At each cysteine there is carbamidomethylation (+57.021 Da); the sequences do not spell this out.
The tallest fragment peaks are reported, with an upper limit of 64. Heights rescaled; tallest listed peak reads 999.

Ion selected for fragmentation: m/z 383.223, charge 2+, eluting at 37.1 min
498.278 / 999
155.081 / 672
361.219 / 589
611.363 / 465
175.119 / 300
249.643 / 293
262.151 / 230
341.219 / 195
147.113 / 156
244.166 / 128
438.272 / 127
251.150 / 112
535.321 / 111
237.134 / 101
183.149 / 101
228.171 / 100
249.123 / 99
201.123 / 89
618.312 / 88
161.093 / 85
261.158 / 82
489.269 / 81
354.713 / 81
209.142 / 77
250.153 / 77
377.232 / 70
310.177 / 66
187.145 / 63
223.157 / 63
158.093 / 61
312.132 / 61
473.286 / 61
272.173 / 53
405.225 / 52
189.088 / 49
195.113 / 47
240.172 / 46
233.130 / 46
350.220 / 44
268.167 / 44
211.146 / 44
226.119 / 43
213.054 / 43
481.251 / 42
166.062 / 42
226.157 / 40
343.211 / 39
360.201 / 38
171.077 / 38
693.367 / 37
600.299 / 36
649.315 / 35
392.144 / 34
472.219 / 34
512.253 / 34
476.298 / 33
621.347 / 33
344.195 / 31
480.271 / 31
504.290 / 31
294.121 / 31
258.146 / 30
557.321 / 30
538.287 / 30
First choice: GPLHVSR (firm, 99%)
Elemental formula: C33H56N12O9 | Calculated mass: 764.4293 Da | Matched intensity: 66% | Cleavages seen: 6 of 6 | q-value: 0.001
Assignments: 175.119 [y1]; 262.151 [y2]; 361.219 [y3]; 498.278 [y4]; 249.643 [y4 2+]; 611.363 [y5]; 354.713 [y6 2+]; 155.081 [b2]; 268.167 [b3]; 405.225 [b4]; 504.290 [b5]; 158.093 [y1-NH3]; 343.211 [y3-H2O]; 344.195 [y3-NH3]; 480.271 [y4-H2O]; 481.251 [y4-NH3]; 250.153 [b3-H2O]; 240.172 [a3]; 377.232 [a4]; 476.298 [a5]; 183.149 [internal PL-CO]; 209.142 [internal HV-CO]; 211.146 [internal PL]; 223.157 [internal LH-CO]; 237.134 [internal HV]; 251.150 [internal LH]; 350.220 [internal LHV]

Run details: Sampled organism(s): Rattus norvegicus. Experimental condition: strain: Sprague-Dawley; material: liver; treatment: none (standard diet alone); dose: 0 mg/kg body weight; medium: standard diet; time: 12 weeks. The enzyme used for digestion was trypsin. These are HCD spectra acquired on Q Exactive.